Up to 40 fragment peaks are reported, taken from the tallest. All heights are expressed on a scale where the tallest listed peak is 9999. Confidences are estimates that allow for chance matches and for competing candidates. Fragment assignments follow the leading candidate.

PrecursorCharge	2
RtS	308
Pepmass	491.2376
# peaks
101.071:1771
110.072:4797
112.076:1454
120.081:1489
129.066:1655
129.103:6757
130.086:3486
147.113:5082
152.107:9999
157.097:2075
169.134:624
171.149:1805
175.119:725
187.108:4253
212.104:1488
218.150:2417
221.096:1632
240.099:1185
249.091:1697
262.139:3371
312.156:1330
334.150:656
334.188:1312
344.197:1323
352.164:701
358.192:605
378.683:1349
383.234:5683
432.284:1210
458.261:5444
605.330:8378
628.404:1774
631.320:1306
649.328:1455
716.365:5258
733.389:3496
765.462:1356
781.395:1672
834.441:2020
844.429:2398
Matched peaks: {"147.113": "y1", "262.139": "y2", "458.261": "y3", "605.330": "y4", "733.389": "y5", "834.441": "y6", "249.091": "b2", "129.103": "y1-18", "130.086": "y1-17", "716.365": "y5-17", "358.192": "y5-18^2+", "352.164": "b5-17^2+", "221.096": "a2", "312.156": "internal K(cr)D", "344.197": "internal FK(cr)", "101.071": "Q immonium", "120.081": "F immonium"}
ID: M(ox)TQFK(cr)DK (very strong)
Modifications: oxidation on M1 and crotonylation on K5; Error: -3.1 ppm; Bonds covered: 6 of 6; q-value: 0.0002; Source protein: Tryptophan--tRNA ligase (trpS, P67589); Species: Escherichia coli; Order not shown by the fragments: none

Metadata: Taxonomy: Escherichia coli. Sample conditions: material: whole-cell protein; genotype: wild type; extract: crotonyl-lysine peptide enrichment. The digesting enzyme was trypsin. Instrument used: Q Exactive. Fragmentation used: HCD.